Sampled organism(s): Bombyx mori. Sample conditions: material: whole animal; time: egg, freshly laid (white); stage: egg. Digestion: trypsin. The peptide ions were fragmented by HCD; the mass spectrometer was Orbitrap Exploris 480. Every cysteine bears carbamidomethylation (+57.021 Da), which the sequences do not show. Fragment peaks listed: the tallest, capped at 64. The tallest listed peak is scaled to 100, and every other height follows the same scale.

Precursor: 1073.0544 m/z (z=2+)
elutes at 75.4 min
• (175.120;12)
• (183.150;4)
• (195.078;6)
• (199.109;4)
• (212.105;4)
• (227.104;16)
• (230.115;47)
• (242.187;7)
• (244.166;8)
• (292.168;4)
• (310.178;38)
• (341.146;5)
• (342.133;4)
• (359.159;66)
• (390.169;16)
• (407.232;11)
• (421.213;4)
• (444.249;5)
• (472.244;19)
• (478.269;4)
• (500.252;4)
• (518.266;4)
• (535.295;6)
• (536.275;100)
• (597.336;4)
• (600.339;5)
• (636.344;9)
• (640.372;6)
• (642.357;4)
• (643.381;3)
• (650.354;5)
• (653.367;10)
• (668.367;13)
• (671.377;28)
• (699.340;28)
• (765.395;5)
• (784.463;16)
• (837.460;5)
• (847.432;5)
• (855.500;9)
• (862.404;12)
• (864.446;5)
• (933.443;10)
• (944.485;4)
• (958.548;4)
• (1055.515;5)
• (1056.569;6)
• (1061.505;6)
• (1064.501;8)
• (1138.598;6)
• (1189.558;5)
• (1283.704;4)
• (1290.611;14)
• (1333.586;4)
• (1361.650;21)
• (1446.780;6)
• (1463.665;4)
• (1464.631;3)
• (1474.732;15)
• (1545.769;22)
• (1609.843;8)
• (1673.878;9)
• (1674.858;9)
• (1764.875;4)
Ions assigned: y(2) +YK (310.178), y(4) +PE (536.275), y(5) +Y (699.340), y(6) +Y (862.404), y(7) +A (933.443), y(8) +Q (1061.505), y(9) +Q (1189.558), y(10) +T (1290.611), y(11) +A (1361.650), y(12) +L (1474.732), y(13) +A (1545.769), y(14) +K (1673.878), b(2) +TQ (230.115), b(3) +E (359.159), b(4) +L (472.244), b(5) +K (600.339), b(6) +A (671.377), b(7) +L (784.463), b(8) +A (855.500), b(12) (1283.704), b(12)^2 (642.357), b(13) +Y (1446.780), b(14) +Y (1609.843), y(2)-H2O (292.168), y(3)-H2O (421.213), y(4)-H2O (518.266), b(2)-H2O (212.105), b(3)-H2O (341.146), b(3)-NH3 (342.133), b(6)-H2O (653.367), a(4) (444.249), a(6) (643.381), internal PE-CO (199.109), internal PE (227.104), internal LK (242.187), internal YPE (390.169)
Ranked matches:
1) TQELKALATQQAYYPEYK (99%)
Monoisotopic mass: 2144.0790 Da
Error: +7.1 ppm
Bond coverage: 14 of 17
Precursor neutral mass: 2144.094 Da
Order taken from the database: T1-Q2, P15-E16, Y17-K18